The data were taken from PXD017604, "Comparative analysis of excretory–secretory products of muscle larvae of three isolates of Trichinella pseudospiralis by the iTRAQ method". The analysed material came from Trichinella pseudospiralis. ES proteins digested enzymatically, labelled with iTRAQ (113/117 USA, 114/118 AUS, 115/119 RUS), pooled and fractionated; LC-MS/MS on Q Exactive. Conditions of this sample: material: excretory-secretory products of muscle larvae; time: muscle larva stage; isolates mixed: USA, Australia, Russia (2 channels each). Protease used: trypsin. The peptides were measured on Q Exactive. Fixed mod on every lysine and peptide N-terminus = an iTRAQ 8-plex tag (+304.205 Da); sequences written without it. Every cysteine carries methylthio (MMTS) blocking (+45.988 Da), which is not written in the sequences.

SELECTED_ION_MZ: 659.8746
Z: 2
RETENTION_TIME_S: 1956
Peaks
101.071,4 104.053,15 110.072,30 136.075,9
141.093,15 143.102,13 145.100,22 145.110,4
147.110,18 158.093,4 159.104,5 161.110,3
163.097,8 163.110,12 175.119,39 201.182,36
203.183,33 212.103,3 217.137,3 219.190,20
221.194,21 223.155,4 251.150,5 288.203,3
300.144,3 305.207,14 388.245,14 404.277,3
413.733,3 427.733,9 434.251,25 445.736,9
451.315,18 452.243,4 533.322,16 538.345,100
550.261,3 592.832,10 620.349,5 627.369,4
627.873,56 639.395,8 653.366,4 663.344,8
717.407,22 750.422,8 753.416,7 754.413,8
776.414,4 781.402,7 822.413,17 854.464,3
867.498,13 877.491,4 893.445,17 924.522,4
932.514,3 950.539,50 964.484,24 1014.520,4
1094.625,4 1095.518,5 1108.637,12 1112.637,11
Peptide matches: {"M(+15.99)LTDHLIR": "99%"}
Mods: oxidation on M1; Formula: C50[13C]7H99N16[15N]O16S; Calculated mass: 1317.7382 Da; Mass error: -2.7 ppm; Backbone bonds with an ion: 6 of 7; Order not fixed by the main ion series: H5-L6
Fragment assignments: 104.053 (imm(M)); 110.072 (imm(H)); 158.093 (y1-NH3); 175.119 (y1); 288.203 (y2); 434.251 (y7 2+); 452.243 (b1); 538.345 (y4); 627.873 (p-CH4SO 2+); 653.366 (y5); 717.407 (b4-CH4SO); 754.413 (y6); 781.402 (b4); 854.464 (b5-CH4SO); 867.498 (y7)